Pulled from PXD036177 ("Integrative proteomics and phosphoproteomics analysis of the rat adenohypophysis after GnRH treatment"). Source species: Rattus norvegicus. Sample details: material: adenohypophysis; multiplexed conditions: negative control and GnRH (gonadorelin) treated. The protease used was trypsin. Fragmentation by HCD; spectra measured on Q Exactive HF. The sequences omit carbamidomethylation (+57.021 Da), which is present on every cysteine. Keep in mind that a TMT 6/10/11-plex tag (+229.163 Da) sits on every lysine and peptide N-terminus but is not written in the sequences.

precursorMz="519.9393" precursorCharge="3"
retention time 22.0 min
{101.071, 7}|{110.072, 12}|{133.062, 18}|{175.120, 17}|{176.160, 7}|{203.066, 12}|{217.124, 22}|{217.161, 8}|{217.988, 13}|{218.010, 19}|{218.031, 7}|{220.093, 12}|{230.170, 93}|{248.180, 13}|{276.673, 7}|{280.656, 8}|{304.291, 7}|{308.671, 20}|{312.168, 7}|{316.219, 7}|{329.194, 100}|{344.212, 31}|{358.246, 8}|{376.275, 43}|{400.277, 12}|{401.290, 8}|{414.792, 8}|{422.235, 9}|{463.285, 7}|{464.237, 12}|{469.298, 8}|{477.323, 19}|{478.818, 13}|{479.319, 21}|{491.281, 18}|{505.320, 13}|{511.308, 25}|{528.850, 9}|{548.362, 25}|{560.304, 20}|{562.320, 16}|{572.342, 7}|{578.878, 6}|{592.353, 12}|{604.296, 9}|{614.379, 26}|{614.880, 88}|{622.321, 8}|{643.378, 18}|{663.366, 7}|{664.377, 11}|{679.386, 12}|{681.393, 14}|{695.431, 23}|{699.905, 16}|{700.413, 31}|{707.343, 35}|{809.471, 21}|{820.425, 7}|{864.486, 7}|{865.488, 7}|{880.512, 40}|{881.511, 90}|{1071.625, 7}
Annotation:
y1: 376.28
y2: 505.32
y3: 592.35
y4: 679.39
b2: 464.24
a3: 622.32
Imm-Q: 101.07
intact tag: 230.17
Best candidate: SM[+15.9949]WTQSSEK
Posterior probability: 0.90
Modified residues: oxidation on M2; Precursor mass error: +3.2 ppm; Intensity explained: 16%; Backbone bonds with an ion: 5 of 8; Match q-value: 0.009; From protein: MICOS complex subunit (Apool, A6IV95); Position in protein: 181-189; Organism: Rattus norvegicus